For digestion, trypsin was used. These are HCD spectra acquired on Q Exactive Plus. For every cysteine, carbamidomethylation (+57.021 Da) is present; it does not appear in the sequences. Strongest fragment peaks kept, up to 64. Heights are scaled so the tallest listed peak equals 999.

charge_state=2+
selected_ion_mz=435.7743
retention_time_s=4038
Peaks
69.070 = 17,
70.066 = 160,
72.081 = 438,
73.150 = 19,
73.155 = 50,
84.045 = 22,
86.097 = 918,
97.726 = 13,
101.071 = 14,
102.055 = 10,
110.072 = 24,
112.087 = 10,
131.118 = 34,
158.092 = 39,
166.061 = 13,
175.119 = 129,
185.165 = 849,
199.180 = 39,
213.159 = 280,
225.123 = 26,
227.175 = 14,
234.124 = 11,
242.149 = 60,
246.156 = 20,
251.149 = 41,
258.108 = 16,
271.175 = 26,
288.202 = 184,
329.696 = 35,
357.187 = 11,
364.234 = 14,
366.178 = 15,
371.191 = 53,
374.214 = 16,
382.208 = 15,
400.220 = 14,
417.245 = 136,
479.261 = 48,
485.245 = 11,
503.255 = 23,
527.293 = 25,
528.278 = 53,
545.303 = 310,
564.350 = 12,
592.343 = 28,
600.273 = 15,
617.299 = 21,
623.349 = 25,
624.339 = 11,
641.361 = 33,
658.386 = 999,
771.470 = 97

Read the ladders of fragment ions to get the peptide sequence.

Charge 2+ and m/z 435.7743 put the neutral mass of the precursor at 869.534 Da.

Beginning at water plus a proton (19.018), read the y ions from the C-terminus:
y1 175.119: +156.101 = R
y2 288.202: +113.083 = L/I
y3 417.245: +129.043 = E
y4 545.303: +128.058 = Q
y5 658.386: +113.083 = L/I
y6 771.470: +113.084 = L/I
Remainder from the last y ion to MH+: 99.07 = V

Spectrum assigned to VILQELR (calc. 869.533 Da). The ladders do not distinguish L from I.

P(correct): 0.99
What each peak is:
72.081 → V immonium
84.045 → E-H2O immonium
86.097 → L/I immonium
101.071 → Q immonium
102.055 → E immonium
112.087 → R-NH3 immonium
158.092 → y_1-NH3
175.119 → y_1
185.165 → a_2
199.180 → int(IL-CO)
213.159 → b_2
227.175 → int(IL)
242.149 → int(LQ)
258.108 → int(QE)
271.175 → y_2-NH3
288.202 → y_2
329.696 → y_5++
371.191 → int(LQE)
400.220 → y_3-NH3
417.245 → y_3
527.293 → y_4-H2O
528.278 → y_4-NH3
545.303 → y_4
641.361 → y_5-NH3
658.386 → y_5
771.470 → y_6